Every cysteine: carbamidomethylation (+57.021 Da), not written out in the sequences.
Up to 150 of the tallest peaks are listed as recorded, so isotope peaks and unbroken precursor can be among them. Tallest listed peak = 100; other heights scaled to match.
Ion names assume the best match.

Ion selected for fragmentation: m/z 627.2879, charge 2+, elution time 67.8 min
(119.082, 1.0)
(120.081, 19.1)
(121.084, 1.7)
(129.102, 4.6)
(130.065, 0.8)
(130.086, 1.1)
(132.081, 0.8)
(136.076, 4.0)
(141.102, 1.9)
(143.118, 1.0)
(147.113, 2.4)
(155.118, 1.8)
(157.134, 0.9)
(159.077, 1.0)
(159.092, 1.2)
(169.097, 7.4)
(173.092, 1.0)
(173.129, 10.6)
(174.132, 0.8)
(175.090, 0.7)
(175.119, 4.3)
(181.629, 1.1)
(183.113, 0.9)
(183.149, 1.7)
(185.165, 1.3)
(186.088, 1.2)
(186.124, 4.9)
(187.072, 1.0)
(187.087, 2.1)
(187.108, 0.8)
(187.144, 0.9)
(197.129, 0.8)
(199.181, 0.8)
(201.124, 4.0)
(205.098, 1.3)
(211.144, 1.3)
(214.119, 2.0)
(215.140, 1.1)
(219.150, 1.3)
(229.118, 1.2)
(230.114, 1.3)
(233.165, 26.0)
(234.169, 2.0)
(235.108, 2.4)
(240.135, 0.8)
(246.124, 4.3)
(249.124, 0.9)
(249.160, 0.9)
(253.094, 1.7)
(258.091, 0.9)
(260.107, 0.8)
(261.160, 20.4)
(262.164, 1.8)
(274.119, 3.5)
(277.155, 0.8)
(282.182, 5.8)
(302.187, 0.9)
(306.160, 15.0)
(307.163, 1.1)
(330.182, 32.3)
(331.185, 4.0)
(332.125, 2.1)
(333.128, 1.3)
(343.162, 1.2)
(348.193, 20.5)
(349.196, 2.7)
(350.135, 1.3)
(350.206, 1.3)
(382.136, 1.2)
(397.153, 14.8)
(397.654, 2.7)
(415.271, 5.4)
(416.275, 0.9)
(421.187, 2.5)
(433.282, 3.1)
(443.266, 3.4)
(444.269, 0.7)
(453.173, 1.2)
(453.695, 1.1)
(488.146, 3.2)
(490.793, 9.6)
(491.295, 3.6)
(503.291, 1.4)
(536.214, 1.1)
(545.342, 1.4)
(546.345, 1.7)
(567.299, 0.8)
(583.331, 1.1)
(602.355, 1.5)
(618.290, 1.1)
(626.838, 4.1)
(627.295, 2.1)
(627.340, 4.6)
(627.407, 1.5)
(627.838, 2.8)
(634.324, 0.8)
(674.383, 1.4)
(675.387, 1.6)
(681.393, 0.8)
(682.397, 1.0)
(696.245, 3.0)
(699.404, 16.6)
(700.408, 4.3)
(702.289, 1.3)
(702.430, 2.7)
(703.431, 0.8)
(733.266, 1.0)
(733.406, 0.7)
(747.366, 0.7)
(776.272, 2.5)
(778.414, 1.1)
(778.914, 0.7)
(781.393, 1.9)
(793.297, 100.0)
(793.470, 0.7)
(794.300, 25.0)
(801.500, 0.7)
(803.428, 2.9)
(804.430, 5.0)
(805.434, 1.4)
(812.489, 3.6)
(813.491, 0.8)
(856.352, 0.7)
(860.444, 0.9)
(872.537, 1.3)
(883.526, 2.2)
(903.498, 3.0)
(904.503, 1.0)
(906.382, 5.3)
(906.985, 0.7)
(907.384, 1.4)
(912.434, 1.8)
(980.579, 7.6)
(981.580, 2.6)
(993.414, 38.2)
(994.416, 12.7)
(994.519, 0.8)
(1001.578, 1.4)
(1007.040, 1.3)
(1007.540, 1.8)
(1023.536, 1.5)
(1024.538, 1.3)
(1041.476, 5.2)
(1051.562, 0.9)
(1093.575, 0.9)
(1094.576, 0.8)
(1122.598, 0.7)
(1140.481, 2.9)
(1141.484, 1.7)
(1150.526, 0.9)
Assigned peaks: 175.119 y(1), 306.160 y(2), 421.187 y(3), 536.214 y(4), 696.245 y(5), 793.297 y(6), 397.153 y(6)++, 906.382 y(7), 453.695 y(7)++, 993.414 y(8), 1140.481 y(9), 261.160 b(2), 348.193 b(3), 776.272 y(6)-NH3, 330.182 b(3)-H2O, 443.266 b(4)-H2O, 233.165 a(2), 173.129 int SI-CO, 183.113 int SI-H2O, 183.149 int IP-CO, 201.124 int SI, 211.144 int IP, 235.108 int FS, 258.091 int PC, 488.146 int PCDD, 120.081 Imm-F, 121.084 Imm-F iso1, 174.132 int SI-CO iso1, 234.169 a(2) iso1, 262.164 b(2) iso1, 307.163 y(2) iso1, 331.185 b(3)-H2O iso1, 349.196 b(3) iso1, 397.654 y(6)++ iso1, 444.269 b(4)-H2O iso1, 794.300 y(6) iso1, 907.384 y(7) iso1, 994.416 y(8) iso1, 1141.484 y(9) iso1
Best hit: LFSIPCDDMR (99%)
Molecular formula: C53H84N14O17S2; Theoretical neutral mass: 1252.5580 Da; Precursor error: +2.6 ppm; Bonds covered: 9 of 9; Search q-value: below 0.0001
Probably co-isolated: NVEMFMNIEK, charge 2, m/z 627.80; its peaks: 147.113 y(1), 214.119 b(2), 343.162 b(3), 634.324 y(5), 781.393 y(6), 912.434 y(7), 1041.476 y(8)

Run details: Sample source (organism): Cricetulus griseus. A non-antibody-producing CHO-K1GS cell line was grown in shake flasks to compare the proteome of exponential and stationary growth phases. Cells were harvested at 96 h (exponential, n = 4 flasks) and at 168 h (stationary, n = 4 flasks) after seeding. Sample conditions: strain: CHO-K1GS (non-antibody producing); material: cell pellet; medium: CD FortiCHO with 4 mM L-glutamine; treatment: cycloheximide before harvest; dose: 100 µg/ml for 5 min; time: 96 h (exponential phase). For digestion, trypsin was used. Instrument: Orbitrap Eclipse, HCD.